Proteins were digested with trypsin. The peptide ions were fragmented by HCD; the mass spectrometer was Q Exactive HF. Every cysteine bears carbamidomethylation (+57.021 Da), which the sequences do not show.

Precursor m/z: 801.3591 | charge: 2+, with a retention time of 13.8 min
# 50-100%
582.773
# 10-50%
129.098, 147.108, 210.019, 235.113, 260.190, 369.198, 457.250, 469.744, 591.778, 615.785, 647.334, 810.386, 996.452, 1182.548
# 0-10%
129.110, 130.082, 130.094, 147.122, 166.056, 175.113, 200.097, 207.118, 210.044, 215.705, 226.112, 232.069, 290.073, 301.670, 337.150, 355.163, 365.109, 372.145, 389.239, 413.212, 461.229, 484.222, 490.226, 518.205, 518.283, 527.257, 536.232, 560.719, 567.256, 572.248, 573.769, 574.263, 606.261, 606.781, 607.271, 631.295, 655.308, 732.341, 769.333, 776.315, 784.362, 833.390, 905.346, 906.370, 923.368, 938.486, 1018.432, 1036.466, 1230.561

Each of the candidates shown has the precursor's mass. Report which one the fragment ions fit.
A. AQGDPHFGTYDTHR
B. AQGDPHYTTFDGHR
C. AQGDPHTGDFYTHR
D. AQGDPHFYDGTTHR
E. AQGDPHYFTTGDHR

AQGDPHYTTFDGHR (B). How many b and y ions does each candidate match? 6 for A, 12 for B, 6 for C, 6 for D and 9 for E.

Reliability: high
Fragment matches: {"369.198": "y3", "484.222": "y4", "631.295": "y5", "732.341": "y6", "833.390": "y7", "996.452": "y8", "567.256": "y9++", "1230.561": "y10", "615.785": "y10++", "372.145": "b4", "606.261": "b6", "769.333": "b7", "606.781": "y10-H2O++", "607.271": "y10-NH3++"}